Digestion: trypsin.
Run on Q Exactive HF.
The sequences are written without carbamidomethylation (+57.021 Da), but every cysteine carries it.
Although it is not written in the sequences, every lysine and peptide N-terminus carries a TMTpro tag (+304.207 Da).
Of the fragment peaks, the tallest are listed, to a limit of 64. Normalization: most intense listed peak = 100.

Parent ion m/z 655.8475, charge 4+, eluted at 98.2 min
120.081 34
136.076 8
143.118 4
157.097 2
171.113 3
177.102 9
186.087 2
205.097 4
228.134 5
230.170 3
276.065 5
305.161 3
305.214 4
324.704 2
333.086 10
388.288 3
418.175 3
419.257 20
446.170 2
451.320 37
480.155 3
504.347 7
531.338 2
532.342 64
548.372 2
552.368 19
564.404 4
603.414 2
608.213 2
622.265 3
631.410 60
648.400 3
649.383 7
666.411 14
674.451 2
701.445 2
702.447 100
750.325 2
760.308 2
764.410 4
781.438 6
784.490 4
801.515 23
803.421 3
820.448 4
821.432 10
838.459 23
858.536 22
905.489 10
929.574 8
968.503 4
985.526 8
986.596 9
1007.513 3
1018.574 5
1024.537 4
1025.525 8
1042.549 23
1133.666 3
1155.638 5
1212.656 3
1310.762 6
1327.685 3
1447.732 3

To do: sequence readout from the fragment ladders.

For precursor m/z 655.8475 and charge 4+: neutral mass 2619.361 Da.

y series, C-terminal end first, starting from the mass of water plus a proton (19.018):
y1 451.320: +432.302 = K(+304.21)
y2 552.368: +101.048 = T
y3 666.411: +114.043 = N
y4 781.438: +115.027 = D
y5 838.459: +57.021 = G
y6 985.526: +147.067 = F
y7 1042.549: +57.023 = G
y8 1155.638: +113.089 = L/I
y9 1212.656: +57.018 = G
y10 1327.685: +115.029 = D
MH+ - last y ion: 1292.68 = a gap that this step does not resolve

Reading the b ions from the N-terminus, with a proton (1.007) as the start:
b1 419.257: +418.250 = N with the terminal +304.21
b2 532.342: +113.085 = L/I
b3 631.410: +99.068 = V
b4 702.447: +71.037 = A
b5 801.515: +99.068 = V
b6 858.536: +57.021 = G
b7 929.574: +71.038 = A
b8 986.596: +57.022 = G
b9 1133.666: +147.070 = F

Between the cleavages of b 1133.666 and y 1327.685, by the precursor mass: 160.02 = C(+57.02)

The matching peptide is NIVAVGAGFCDGLGFGDNTK; 2619.361 Da is its calculated mass. The mass differences alone cannot distinguish L from I.

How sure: 99%
Explained peaks: {"y1+": 451.320, "y2+": 552.368, "y3+": 666.411, "y4+": 781.438, "y5+": 838.459, "y6+": 985.526, "y7+": 1042.549, "y8+": 1155.638, "y9+": 1212.656, "y10+": 1327.685, "b1+": 419.257, "b2+": 532.342, "b3+": 631.410, "b4+": 702.447, "b5+": 801.515, "b6+": 858.536, "b7+": 929.574, "b8+": 986.596, "b9+": 1133.666, "y3-H2O+": 648.400, "y3-NH3+": 649.383, "y3-H2O++": 324.704, "y4-NH3+": 764.410, "y5-H2O+": 820.448, "y5-NH3+": 821.432, "y6-NH3+": 968.503, "y7-H2O+": 1024.537, "y7-NH3+": 1025.525, "b5-NH3+": 784.490, "b12-H2O+": 1447.732, "a2+": 504.347, "a3+": 603.414, "a4+": 674.451, "internal VA-CO": 143.118, "internal VG": 157.097, "internal VA": 171.113, "internal GF-CO": 177.102, "internal GAG": 186.087, "internal GF": 205.097, "internal AVG": 228.134, "internal CD": 276.065, "internal CDG": 333.086, "internal CDGL": 446.170, "internal GFCD": 480.155, "imm. F": 120.081, "intact tag": 305.214}